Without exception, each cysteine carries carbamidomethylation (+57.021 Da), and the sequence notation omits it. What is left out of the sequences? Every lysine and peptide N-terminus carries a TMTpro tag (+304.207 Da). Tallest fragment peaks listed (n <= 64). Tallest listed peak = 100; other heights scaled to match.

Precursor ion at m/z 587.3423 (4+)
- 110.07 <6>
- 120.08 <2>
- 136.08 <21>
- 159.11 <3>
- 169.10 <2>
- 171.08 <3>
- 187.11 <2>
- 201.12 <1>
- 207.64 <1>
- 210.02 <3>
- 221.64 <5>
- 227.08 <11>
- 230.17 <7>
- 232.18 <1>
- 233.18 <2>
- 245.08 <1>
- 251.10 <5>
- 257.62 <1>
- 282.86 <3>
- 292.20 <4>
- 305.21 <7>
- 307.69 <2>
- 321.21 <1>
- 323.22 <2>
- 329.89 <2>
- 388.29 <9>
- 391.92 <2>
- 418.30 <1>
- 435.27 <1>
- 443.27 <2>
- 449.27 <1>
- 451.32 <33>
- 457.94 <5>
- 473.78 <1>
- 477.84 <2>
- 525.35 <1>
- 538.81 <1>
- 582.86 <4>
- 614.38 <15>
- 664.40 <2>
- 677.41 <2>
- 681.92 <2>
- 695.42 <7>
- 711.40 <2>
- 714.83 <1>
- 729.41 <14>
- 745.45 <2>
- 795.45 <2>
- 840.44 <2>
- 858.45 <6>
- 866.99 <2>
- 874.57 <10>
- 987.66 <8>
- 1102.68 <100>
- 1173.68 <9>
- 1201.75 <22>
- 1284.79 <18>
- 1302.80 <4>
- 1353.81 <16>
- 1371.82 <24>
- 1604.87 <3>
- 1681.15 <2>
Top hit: HKLDVTSVEDYK, very high
Calculated mass: 2345.3412 Da | Precursor mass error: -0.5 ppm | Bond coverage: 11 of 11 | Organism: Rattus norvegicus
Fragment assignments: 110.07 immonium H; 136.08 immonium Y; 159.11 internal SV-CO; 169.10 internal SV-H2O; 187.11 internal SV; 201.12 internal VT; 221.64 b1^2; 245.08 internal ED; 292.20 b2^3; 305.21 tag ion; 307.69 y2^2; 329.89 b3^3; 451.32 y1; 614.38 y2; 695.42 b7^2; 711.40 y3-H2O; 729.41 y3; 840.44 y4-H2O; 858.45 y4; 866.99 b10^2; 874.57 b2; 987.66 b3; 1102.68 b4; 1173.68 p^2; 1201.75 b5; 1284.79 b6-H2O; 1302.80 b6; 1371.82 b7-H2O

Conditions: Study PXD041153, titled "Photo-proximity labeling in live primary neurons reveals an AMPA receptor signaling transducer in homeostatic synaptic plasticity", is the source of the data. The sample was taken from Rattus norvegicus. Sample conditions: material: primary neurons. Peptides were generated by digestion with trypsin. Instrument for these spectra: Orbitrap Exploris 480. Where isotope peaks gave a fragment's charge, it was converted to its singly charged m/z.